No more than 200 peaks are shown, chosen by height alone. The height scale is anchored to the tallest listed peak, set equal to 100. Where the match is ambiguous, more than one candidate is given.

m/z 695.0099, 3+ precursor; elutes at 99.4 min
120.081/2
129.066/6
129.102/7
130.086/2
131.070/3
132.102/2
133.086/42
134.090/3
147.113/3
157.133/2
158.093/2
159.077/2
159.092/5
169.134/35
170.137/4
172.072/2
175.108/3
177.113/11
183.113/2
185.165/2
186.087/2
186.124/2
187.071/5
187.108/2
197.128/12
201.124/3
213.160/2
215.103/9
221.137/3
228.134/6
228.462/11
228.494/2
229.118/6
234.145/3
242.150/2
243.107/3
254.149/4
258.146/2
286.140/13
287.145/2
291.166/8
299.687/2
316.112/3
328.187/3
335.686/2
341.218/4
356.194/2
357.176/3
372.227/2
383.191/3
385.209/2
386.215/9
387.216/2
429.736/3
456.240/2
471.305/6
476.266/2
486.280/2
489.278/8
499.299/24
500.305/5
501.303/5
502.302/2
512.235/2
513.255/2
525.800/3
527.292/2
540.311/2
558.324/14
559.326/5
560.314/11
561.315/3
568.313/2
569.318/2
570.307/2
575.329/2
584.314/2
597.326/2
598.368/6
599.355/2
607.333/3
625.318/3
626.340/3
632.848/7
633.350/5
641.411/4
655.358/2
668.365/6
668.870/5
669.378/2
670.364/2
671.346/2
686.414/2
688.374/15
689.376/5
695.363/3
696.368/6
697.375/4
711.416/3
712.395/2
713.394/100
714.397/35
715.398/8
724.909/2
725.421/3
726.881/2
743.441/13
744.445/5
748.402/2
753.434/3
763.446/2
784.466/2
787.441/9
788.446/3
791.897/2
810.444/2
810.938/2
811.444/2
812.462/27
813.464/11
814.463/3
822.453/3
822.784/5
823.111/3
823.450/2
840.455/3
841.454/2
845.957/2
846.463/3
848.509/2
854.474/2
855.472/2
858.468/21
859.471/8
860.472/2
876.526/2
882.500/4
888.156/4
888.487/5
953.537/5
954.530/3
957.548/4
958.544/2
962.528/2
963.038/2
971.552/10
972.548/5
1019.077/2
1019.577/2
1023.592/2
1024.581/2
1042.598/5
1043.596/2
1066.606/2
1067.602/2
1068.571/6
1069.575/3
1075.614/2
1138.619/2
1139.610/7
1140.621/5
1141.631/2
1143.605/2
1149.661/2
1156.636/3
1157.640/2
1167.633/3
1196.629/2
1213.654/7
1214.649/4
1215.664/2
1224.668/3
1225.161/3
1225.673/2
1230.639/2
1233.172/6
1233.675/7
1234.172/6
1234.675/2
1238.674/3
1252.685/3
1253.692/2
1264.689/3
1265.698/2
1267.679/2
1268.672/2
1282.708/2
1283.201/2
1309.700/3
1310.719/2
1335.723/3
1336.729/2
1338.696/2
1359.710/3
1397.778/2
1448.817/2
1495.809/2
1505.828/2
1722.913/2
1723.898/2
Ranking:
* IDSWENAEDFLEKLAFR - low, 60%
Peak identities: y6 = 763.45, y7 = 876.53, y8 = 1023.59, y9 = 1138.62, y10 = 1267.68, y11 = 1338.70, y12(2+) = 726.88, b2 = 229.12, y1-NH3 = 158.09, y4-NH3 = 489.28, a2 = 201.12, imm(F) = 120.08, imm(W) = 159.09, y10 iso1 = 1268.67

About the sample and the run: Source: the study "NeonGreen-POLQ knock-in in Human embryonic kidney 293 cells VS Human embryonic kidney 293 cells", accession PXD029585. The sample was sourced from Homo sapiens. The proteins underwent trypsin digestion. Mass spectrometer Orbitrap Exploris 480, fragmentation HCD.